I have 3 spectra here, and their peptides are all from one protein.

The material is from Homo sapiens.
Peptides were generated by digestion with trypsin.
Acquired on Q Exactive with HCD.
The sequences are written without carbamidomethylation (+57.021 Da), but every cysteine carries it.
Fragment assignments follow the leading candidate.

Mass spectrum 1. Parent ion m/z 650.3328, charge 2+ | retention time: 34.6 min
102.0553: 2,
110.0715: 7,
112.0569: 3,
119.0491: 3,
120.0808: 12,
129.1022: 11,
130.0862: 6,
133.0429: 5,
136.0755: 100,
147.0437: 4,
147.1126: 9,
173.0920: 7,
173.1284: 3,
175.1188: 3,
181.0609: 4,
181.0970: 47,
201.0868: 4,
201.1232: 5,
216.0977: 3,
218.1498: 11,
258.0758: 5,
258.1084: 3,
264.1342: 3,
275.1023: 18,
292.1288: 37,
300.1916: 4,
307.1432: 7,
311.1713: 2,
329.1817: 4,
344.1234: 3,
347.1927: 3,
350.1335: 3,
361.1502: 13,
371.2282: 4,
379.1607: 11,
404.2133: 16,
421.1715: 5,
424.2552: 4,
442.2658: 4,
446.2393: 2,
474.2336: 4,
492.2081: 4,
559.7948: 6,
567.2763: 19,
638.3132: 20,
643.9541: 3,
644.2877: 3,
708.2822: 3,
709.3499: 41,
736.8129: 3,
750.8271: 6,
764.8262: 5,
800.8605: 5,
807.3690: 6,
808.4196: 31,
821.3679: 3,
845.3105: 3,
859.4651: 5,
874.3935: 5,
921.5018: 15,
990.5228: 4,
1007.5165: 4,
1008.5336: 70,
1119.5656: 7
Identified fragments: y1 at 147.1126 | y2 at 218.1498 | y3 at 347.1927 | y4 at 404.2133 | y5 at 567.2763 | y6 at 638.3132 | y7 at 709.3499 | y8 at 808.4196 | y9 at 921.5018 | y10 at 1008.5336 | b2 at 292.1288 | b3 at 379.1607 | y1-18 at 129.1022 | y1-17 at 130.0862 | y2-17 at 201.1232 | y3-18 at 329.1817 | y10-18 at 990.5228 | y11-17 at 1119.5656 | y11-18^2+ at 559.7948 | b2-17 at 275.1023 | b3-18 at 361.1502 | b4-18 at 474.2336 | a2 at 264.1342 | int(EA-28) at 173.0920 | int(EA) at 201.0868 | int(QS) at 216.0977 | int(GEA) at 258.1084 | int(SLV) at 300.1916 | int(YGE) at 350.1335 | int(SLVA) at 371.2282 | int(AYGE) at 421.1715 | immonium E at 102.0553 | immonium Y at 136.0755
Match: YQSLVAAYGEAK
Reliability: 0.99

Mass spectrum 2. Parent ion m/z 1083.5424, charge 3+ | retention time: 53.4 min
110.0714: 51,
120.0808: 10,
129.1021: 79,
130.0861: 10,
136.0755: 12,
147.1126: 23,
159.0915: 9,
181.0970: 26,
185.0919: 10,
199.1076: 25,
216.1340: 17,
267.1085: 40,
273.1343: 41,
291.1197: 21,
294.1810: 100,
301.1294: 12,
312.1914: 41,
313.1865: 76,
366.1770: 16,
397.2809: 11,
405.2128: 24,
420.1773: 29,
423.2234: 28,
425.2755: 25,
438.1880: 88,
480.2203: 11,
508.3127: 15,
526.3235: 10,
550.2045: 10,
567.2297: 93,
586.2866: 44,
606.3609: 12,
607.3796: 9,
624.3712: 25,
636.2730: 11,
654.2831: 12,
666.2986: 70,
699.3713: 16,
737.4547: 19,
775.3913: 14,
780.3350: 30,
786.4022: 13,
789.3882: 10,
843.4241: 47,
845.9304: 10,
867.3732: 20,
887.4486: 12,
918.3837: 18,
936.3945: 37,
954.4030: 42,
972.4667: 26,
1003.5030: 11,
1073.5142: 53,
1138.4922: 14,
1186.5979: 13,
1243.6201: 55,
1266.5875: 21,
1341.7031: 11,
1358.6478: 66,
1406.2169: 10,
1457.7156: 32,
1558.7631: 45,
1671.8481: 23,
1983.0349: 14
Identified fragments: y1 at 147.1126 | y2 at 294.1810 | y3 at 423.2234 | y4 at 586.2866 | y5 at 699.3713 | y6 at 786.4022 | y7 at 843.4241 | y8 at 972.4667 | y9 at 1073.5142 | y10 at 1186.5979 | y11 at 1243.6201 | y12 at 1358.6478 | y13 at 1457.7156 | y14 at 1558.7631 | y15 at 1671.8481 | y18 at 1983.0349 | y25^2+ at 1341.7031 | y26^2+ at 1406.2169 | b2 at 301.1294 | b3 at 438.1880 | b4 at 567.2297 | b5 at 666.2986 | b6 at 780.3350 | b7 at 867.3732 | b8 at 954.4030 | b10 at 1138.4922 | b11 at 1266.5875 | b14^2+ at 789.3882 | b15^2+ at 845.9304 | b18^2+ at 1003.5030 | y1-18 at 129.1021 | y1-17 at 130.0861 | y3-18 at 405.2128 | b3-18 at 420.1773 | b4-17 at 550.2045 | b8-18 at 936.3945 | b16-18^2+ at 887.4486 | a2 at 273.1343 | int(PT-18) at 181.0970 | int(SP) at 185.0919 | int(PT) at 199.1076 | int(SK) at 216.1340 | int(HE) at 267.1085 | int(PTI) at 312.1914 | int(PSK) at 313.1865 | int(HEV) at 366.1770 | int(PTIL) at 425.2755 | int(HEVN) at 480.2203 | int(PTILT) at 526.3235 | int(PSKPTI) at 624.3712 | immonium H at 110.0714 | immonium F at 120.0808 | immonium Y at 136.0755 | immonium W at 159.0915
Match: NWHEVNSSPSKPTILTVDGLTEGSLYEFK
Reliability: 0.99

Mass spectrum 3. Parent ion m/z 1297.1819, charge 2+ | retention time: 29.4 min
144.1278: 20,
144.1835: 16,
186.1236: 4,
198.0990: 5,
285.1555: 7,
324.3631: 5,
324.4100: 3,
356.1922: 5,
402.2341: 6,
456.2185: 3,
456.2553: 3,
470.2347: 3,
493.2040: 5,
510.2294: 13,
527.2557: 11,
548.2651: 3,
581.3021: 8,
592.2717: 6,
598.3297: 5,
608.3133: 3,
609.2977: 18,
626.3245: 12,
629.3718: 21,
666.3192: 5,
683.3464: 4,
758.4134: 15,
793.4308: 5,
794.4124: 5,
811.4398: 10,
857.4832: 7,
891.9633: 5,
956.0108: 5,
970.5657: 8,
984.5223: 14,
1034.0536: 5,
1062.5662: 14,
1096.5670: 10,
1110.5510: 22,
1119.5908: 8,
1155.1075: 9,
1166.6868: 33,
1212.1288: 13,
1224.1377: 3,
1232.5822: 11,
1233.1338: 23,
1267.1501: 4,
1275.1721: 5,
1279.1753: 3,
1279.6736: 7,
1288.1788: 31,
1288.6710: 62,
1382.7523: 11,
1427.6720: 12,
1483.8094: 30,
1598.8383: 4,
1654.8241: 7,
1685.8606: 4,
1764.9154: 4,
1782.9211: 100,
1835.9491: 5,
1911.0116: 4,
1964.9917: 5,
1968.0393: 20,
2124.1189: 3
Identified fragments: y4 at 402.2341 | y6 at 629.3718 | y7 at 758.4134 | y8 at 857.4832 | y9 at 970.5657 | y11 at 1166.6868 | y13 at 1382.7523 | y14 at 1483.8094 | y15 at 1598.8383 | y16 at 1685.8606 | y17 at 1782.9211 | y17^2+ at 891.9633 | y18 at 1911.0116 | y18^2+ at 956.0108 | y19 at 1968.0393 | y19^2+ at 984.5223 | y20^2+ at 1034.0536 | y21 at 2124.1189 | y21^2+ at 1062.5662 | y22^2+ at 1119.5908 | y23^2+ at 1155.1075 | y24^2+ at 1212.1288 | b3 at 285.1555 | b4 at 356.1922 | b5 at 470.2347 | b6 at 527.2557 | b7 at 626.3245 | b8 at 683.3464 | b9 at 811.4398 | b12 at 1110.5510 | b15 at 1427.6720 | b19 at 1835.9491 | b20 at 1964.9917 | b22^2+ at 1096.5670 | b25^2+ at 1224.1377 | y17-18 at 1764.9154 | b6-17 at 510.2294 | b7-18 at 608.3133 | b7-17 at 609.2977 | b8-17 at 666.3192 | b9-18 at 793.4308 | b9-17 at 794.4124 | a7 at 598.3297 | precursor-18^2+ at 1288.1788 | precursor-17^2+ at 1288.6710 | int(GK) at 186.1236 | int(VEAR) at 456.2553
Match: AVNANGVGKPSDTSEPVLVEARPGTK
Reliability: 0.99

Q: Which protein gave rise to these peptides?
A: Myomesin-2 (MYOM2, P54296).

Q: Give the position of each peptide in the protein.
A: YQSLVAAYGEAK (89-100), NWHEVNSSPSKPTILTVDGLTEGSLYEFK (756-784), AVNANGVGKPSDTSEPVLVEARPGTK (889-914).

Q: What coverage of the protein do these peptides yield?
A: Of 1465 residues, they cover 67 (5%).